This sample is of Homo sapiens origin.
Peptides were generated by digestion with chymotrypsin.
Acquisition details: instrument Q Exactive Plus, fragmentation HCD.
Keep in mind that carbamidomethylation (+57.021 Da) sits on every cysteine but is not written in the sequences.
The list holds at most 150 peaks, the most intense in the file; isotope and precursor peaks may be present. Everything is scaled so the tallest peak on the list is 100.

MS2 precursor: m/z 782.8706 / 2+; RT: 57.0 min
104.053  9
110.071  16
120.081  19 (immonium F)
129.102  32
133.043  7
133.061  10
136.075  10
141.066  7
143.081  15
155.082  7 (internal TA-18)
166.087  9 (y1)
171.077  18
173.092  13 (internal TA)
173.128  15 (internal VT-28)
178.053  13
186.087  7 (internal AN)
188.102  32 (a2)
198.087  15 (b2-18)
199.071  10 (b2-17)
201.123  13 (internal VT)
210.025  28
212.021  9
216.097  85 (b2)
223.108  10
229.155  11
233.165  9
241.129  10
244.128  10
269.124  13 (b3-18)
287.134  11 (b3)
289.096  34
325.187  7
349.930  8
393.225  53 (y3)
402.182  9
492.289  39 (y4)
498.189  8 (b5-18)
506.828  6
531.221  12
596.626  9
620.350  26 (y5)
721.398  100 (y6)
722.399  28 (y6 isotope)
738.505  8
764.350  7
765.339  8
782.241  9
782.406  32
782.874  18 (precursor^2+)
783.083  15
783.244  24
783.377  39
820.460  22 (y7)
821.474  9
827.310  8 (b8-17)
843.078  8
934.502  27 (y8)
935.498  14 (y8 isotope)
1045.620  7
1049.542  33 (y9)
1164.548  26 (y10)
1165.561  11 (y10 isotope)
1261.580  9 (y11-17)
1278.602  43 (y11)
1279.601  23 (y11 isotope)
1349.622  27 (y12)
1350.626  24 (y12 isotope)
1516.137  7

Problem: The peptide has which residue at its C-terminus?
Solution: Phenylalanine, written F.

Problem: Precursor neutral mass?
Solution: Using (m/z − 1.00728) × 2, the mass is 1563.727 Da.

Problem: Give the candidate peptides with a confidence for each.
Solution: NTANDDNVTQVRAF, 0.99

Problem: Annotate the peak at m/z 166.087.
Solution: The signal at m/z 166.087 corresponds to y1, namely the last residue (F), charge 1+.

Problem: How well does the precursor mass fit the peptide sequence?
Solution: Calculated m/z: 782.8712; error: -0.7 ppm.